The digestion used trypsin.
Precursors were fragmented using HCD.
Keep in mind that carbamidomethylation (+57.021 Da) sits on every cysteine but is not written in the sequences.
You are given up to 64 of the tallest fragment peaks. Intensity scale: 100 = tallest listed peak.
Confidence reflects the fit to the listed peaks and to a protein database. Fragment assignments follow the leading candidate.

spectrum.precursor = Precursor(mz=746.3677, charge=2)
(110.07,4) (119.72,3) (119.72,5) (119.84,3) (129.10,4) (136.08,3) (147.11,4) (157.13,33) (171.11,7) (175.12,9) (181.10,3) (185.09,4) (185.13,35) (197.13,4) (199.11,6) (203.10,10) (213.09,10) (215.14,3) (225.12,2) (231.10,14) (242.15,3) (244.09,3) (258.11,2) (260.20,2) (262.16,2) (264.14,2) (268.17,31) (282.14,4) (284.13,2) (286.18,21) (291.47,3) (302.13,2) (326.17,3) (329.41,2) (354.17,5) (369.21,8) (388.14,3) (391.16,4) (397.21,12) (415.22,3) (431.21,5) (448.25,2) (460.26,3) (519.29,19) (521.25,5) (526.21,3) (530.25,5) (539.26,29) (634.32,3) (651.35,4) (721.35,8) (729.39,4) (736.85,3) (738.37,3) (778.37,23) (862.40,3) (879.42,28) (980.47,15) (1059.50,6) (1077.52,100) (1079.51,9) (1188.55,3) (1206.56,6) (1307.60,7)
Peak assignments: 175.12 (y1 +R) | 448.25 (y4 +SSV) | 519.29 (y5 +A) | 634.32 (y6 +D) | 721.35 (y7 +S) | 778.37 (y8 +G) | 879.42 (y9 +T) | 980.47 (y10 +T) | 1077.52 (y11 +P) | 539.26 (y11^2) | 1206.56 (y12 +E) | 1307.60 (y13 +T) | 185.13 (b2 +AL) | 286.18 (b3 +T) | 415.22 (b4 +E) | 862.40 (y9-NH3) | 431.21 (y9-H2O^2) | 1059.50 (y11-H2O) | 530.25 (y11-H2O^2) | 1188.55 (y12-H2O) | 268.17 (b3-H2O) | 397.21 (b4-H2O) | 157.13 (a2) | 171.11 (int. PT-CO) | 181.10 (int. PT-H2O) | 185.09 (int. TT-H2O) | 197.13 (int. LT-H2O) | 199.11 (int. PT) | 203.10 (int. TT) | 213.09 (int. TE-H2O) | 215.14 (int. LT) | 231.10 (int. TE)
Candidates:
1. ALTEPTTGSDASSVR	very strong, 99%
Molecular formula: C60H102N18O26; Share of listed intensity explained: 81%; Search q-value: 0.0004; Measured neutral mass: 1490.721 Da; Order taken from the database: A1-L2, S12-V14